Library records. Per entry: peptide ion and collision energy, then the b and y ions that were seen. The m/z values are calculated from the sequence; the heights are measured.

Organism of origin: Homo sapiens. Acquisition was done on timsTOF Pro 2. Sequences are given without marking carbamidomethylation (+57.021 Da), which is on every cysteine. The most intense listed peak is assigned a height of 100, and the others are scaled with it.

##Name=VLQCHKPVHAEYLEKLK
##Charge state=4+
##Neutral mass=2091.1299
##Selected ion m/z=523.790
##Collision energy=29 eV
	mz 260.197 intens 61 = y2
	mz 388.292 intens 53 = y3
	mz 497.284 intens 91 = y8²⁺
	mz 501.249 intens 77 = b4
	mz 517.334 intens 84 = y4
	mz 550.295 intens 75 = b9²⁺
	mz 565.814 intens 81 = y9²⁺
	mz 585.814 intens 65 = b10²⁺
	mz 630.419 intens 70 = y5
	mz 650.335 intens 100 = b11²⁺
	mz 663.874 intens 75 = y11²⁺
	mz 727.922 intens 76 = y12²⁺
	mz 788.409 intens 56 = b13²⁺
	mz 793.482 intens 56 = y6
	mz 796.451 intens 22 = y13²⁺
	mz 863.456 intens 34 = b7
	mz 876.467 intens 51 = y14²⁺
	mz 922.524 intens 36 = y7
	mz 940.496 intens 60 = y15²⁺
	mz 993.562 intens 34 = y8
	mz 1130.620 intens 16 = y9
	mz 1326.742 intens 34 = y11

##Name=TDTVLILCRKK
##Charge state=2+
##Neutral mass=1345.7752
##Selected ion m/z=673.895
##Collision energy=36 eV
	mz 217.082 intens 67 = b2
	mz 318.130 intens 42 = b3
	mz 417.198 intens 49 = b4
	mz 431.309 intens 18 = y3
	mz 530.282 intens 43 = b5
	mz 591.340 intens 37 = y4
	mz 643.366 intens 27 = b6
	mz 704.424 intens 100 = y5
	mz 756.450 intens 15 = b7
	mz 817.508 intens 72 = y6
	mz 916.481 intens 18 = b8
	mz 930.592 intens 50 = y7
	mz 1029.660 intens 32 = y8
	mz 1130.708 intens 15 = y9
	mz 1200.677 intens 18 = b10

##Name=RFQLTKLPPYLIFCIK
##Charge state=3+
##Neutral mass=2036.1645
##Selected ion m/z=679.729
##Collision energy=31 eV
	mz 432.235 intens 31 = b3
	mz 444.277 intens 87 = b7²⁺
	mz 492.803 intens 70 = b8²⁺
	mz 527.294 intens 32 = y8²⁺
	mz 541.329 intens 11 = b9²⁺
	mz 545.319 intens 18 = b4
	mz 567.296 intens 13 = y4
	mz 575.820 intens 100 = y9²⁺
	mz 622.861 intens 37 = b10²⁺
	mz 679.403 intens 74 = b11²⁺
	mz 680.380 intens 39 = y5
	mz 735.945 intens 46 = b12²⁺
	mz 774.462 intens 44 = b6
	mz 803.475 intens 67 = y13²⁺
	mz 887.546 intens 90 = b7
	mz 889.495 intens 32 = b14²⁺
	mz 946.037 intens 54 = b15²⁺
	mz 956.527 intens 18 = y7
	mz 1053.580 intens 31 = y8
	mz 1150.633 intens 35 = y9

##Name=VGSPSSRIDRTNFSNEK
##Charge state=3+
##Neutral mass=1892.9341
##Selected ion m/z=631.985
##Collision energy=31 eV
	mz 276.155 intens 64 = y2
	mz 390.198 intens 17 = y3
	mz 671.347 intens 57 = b7
	mz 752.879 intens 67 = b14²⁺
	mz 784.431 intens 74 = b8
	mz 809.900 intens 76 = b15²⁺
	mz 825.913 intens 82 = y14²⁺
	mz 874.422 intens 35 = b16²⁺
	mz 897.940 intens 83 = y16²⁺
	mz 899.458 intens 100 = b9

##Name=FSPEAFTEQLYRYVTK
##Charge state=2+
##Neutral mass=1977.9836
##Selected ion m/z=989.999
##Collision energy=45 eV
	mz 347.229 intens 87 = y3
	mz 461.203 intens 70 = b4
	mz 510.292 intens 77 = y4
	mz 532.240 intens 100 = b5
	mz 666.393 intens 65 = y5
	mz 679.309 intens 70 = b6
	mz 1300.690 intens 50 = y10
	mz 1313.605 intens 83 = b11
	mz 1447.758 intens 34 = y11

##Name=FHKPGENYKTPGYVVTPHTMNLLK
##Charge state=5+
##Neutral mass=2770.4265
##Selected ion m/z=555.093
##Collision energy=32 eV
	mz 285.135 intens 31 = b2
	mz 413.230 intens 76 = b3
	mz 428.739 intens 55 = y7²⁺
	mz 477.266 intens 69 = y8²⁺
	mz 487.230 intens 86 = b8²⁺
	mz 487.324 intens 47 = y4
	mz 527.789 intens 33 = y9²⁺
	mz 601.801 intens 57 = b10²⁺
	mz 618.364 intens 49 = y5
	mz 650.328 intens 70 = b11²⁺
	mz 678.838 intens 100 = b12²⁺
	mz 696.346 intens 31 = b6
	mz 719.412 intens 50 = y6
	mz 760.370 intens 67 = b13²⁺
	mz 785.427 intens 66 = y14²⁺
	mz 809.904 intens 73 = b14²⁺
	mz 856.471 intens 40 = y7
	mz 859.438 intens 66 = b15²⁺
	mz 953.524 intens 56 = y8
	mz 973.453 intens 18 = b8
	mz 1054.571 intens 23 = y9
	mz 1103.072 intens 5 = y19²⁺
	mz 1153.640 intens 37 = y10
	mz 1202.595 intens 53 = b10
	mz 1252.708 intens 31 = y11
	mz 1569.846 intens 27 = y14